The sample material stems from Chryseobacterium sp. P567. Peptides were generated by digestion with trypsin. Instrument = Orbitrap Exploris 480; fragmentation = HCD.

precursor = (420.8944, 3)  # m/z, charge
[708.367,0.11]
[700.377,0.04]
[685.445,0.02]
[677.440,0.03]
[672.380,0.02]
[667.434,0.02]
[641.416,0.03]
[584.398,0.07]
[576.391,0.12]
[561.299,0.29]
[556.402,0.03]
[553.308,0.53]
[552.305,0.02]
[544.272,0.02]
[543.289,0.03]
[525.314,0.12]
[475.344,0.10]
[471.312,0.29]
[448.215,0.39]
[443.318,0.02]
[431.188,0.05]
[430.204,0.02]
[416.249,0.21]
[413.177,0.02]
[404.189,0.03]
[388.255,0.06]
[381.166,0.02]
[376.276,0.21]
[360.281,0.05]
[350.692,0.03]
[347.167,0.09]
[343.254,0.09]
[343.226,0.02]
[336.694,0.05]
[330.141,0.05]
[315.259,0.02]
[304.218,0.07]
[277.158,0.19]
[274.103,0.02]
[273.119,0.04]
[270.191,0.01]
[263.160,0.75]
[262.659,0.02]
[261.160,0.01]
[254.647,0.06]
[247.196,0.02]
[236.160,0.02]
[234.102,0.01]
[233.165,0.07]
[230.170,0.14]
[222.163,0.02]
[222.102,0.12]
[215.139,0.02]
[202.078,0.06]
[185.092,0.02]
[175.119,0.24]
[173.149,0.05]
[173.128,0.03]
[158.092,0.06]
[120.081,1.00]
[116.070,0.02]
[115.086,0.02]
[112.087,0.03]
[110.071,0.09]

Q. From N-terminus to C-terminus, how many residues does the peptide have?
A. The peptide is 8 residues long.

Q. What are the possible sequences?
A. [TMT6plex]-WHFLTGDR
How sure: secure

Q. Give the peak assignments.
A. y1 (175.119) | y3 (347.167) | y4 (448.215) | y5 (561.299) | y6 (708.367) | b1 (416.249) | b2 (553.308) | b2 2+ (277.158) | b3 (700.377) | b3 2+ (350.692) | y1-NH3 (158.092) | y2-NH3 (273.119) | y3-NH3 (330.141) | y4-H2O (430.204) | y4-NH3 (431.188) | y5-H2O (543.289) | y5-NH3 (544.272) | a1 (388.255) | a2 (525.314) | a3 (672.380) | int. LT (215.139) | int. FL-CO (233.165) | int. FL (261.160) | int. TGD (274.103) | Imm-H (110.071) | Imm-R-NH3 (112.087) | Imm-F (120.081) | tag ion (230.170)

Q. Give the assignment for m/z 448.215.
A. m/z: 448.215 | Ion: y4 | Description: the last 4 residues (TGDR), charge 1+

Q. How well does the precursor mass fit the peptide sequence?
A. Theoretical m/z 420.8944; mass error 0.0 ppm.

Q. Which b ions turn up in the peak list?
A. b1, b2 and b3.